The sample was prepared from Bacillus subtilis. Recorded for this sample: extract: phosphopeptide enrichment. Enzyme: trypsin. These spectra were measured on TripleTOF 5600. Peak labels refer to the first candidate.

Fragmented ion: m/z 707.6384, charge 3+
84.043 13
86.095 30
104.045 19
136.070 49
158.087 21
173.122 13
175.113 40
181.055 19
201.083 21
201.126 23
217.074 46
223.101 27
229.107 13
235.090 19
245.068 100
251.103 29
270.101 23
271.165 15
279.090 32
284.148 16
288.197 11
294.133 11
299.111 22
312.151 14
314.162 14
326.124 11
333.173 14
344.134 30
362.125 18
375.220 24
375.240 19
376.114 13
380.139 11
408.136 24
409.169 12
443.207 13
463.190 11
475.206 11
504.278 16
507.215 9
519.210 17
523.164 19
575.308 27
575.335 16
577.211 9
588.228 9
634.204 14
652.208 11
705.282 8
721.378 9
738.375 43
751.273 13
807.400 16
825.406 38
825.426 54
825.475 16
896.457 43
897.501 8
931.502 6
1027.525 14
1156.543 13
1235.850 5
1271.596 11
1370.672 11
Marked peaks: 288.197 y2, 375.240 y3, 504.278 y4, 575.308 y5, 738.375 y6, 825.406 y7, 896.457 y8, 1156.543 y10, 408.136 b3, 523.164 b4, 652.208 b5, 751.273 b6, 807.400 y7-H2O, 634.204 b5-H2O, 380.139 a3, 376.114 int(DEM), 84.043 immonium E-H2O, 86.095 immonium L/I
Sequences that fit:
- DQ[Deamidated]YDEVVDEMASYAESLR - 0.98
Mods: deamidation on Q2 | Chemical formula: C89H133N21O37S | Calculated mass: 2119.8892 Da | Share of listed intensity explained: 29% | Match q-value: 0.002 | Protein: Putative aldehyde dehydrogenase DhaS (dhaS, O34660) | Location: 311-328 | Protein's organism: Bacillus subtilis | Neutral mass: 2119.893 Da | Stretches of unproven order: D1-Y3, V7-D8, E9-M10, L17-R18